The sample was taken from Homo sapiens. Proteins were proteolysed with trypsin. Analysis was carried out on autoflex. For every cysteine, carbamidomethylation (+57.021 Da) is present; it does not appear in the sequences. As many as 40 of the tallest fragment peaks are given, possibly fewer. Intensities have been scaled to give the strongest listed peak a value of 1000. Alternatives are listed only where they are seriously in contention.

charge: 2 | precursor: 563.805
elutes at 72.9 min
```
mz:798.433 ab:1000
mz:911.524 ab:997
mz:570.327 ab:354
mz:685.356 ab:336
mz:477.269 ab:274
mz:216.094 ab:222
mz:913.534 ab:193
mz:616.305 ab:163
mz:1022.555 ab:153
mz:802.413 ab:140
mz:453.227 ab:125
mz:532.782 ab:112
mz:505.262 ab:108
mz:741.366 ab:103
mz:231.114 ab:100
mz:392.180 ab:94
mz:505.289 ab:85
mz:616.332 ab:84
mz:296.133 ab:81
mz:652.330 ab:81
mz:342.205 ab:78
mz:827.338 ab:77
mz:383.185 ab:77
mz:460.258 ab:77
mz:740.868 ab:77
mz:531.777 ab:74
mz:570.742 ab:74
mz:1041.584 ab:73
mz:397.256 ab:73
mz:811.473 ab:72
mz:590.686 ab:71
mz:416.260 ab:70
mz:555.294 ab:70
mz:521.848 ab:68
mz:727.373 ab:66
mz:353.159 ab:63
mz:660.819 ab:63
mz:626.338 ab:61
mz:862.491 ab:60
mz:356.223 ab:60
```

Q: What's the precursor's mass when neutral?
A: Evaluating 2 × (m/z − 1.00728) gives 1125.595 Da.

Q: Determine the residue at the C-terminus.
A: Lysine, symbol K.

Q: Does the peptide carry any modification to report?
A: No.

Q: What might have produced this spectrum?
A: SQILDYLFK, 99%

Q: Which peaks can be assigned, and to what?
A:
216.094 → b2
392.180 → int. LDY
505.262 → int. ILDY
555.294 → precursor-17^2
570.327 → y4
685.356 → y5
798.433 → y6
911.524 → y7
1022.555 → y8-17

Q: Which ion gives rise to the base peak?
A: m/z: 798.433 | Ion: y6 | Description: the last 6 residues (LDYLFK), charge 1+